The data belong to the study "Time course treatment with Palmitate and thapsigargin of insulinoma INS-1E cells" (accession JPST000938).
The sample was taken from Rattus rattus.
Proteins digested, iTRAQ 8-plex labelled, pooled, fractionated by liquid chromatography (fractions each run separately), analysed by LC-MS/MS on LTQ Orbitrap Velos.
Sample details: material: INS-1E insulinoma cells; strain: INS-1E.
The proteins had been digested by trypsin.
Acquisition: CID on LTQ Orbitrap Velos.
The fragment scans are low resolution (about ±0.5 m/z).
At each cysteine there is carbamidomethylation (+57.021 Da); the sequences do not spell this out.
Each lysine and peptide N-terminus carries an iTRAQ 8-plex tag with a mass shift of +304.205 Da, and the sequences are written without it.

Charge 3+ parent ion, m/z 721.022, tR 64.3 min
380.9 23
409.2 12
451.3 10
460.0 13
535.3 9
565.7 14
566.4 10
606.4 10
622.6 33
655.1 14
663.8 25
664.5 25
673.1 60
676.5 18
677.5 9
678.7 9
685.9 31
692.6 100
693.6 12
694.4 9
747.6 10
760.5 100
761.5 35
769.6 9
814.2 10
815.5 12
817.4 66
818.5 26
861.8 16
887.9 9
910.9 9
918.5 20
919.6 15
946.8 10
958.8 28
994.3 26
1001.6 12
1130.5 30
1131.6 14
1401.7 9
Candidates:
* FYEAGEELTGPGAM[+15.9949]AAAR 99%
Chemical formula: C87[13C]7H145N24[15N]O31S; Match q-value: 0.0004; Neutral mass: 2160.044 Da; Residues whose order the peaks leave open: F1-A4, G5-E6, P11-G12
Peak identities:
y_5+	535.3
y_6+	606.4
y_8+	760.5
y_8++	380.9
y_9+	817.4
y_9++	409.2
y_10+	918.5
y_10++	460.0
b_4+	815.5
b_6+	1001.6
b_7+	1130.5
b_8++	622.6
b_9++	673.1
b_10+	1401.7
b_13++	814.2
b_14++	887.9
b_16++	958.8
b_17++	994.3
b_10-H2O++	692.6
b_12-H2O++	769.6
y_8+ isotope	761.5
y_9+ isotope	818.5
y_10+ isotope	919.6
b_7+ isotope	1131.6